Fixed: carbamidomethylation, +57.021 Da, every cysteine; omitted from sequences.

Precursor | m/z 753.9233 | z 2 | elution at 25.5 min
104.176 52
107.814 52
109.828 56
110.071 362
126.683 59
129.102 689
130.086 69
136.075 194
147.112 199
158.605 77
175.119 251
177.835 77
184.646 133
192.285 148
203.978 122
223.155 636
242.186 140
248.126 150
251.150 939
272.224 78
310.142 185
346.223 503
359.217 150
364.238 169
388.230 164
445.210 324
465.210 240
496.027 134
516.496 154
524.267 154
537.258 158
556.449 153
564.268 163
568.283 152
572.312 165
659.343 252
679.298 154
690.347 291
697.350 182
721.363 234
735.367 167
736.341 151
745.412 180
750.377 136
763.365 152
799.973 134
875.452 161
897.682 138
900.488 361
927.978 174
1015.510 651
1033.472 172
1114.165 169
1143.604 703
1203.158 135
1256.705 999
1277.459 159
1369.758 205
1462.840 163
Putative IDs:
1. HLLKDQLAAEAAAR - very high, 99%
Theoretical neutral mass: 1505.8314 Da
Share of listed intensity explained: 49%
Bond coverage: 8 of 13
Labelled peaks:
- 110.071: H immonium
- 175.119: y1
- 223.155: a2
- 242.186: internal LK
- 251.150: b2
- 346.223: b3-H2O
- 364.238: b3
- 388.230: y4
- 572.312: y11(2+)
- 659.343: y7
- 745.412: precursor-NH3(2+)
- 900.488: y9
- 1015.510: y10
- 1143.604: y11
- 1256.705: y12
- 1369.758: y13

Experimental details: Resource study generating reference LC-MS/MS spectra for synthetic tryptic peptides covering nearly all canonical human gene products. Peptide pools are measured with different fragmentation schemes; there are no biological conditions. Conditions of this sample: run type: standard. Dissociation method: HCD. Sample: chemically synthesised peptides.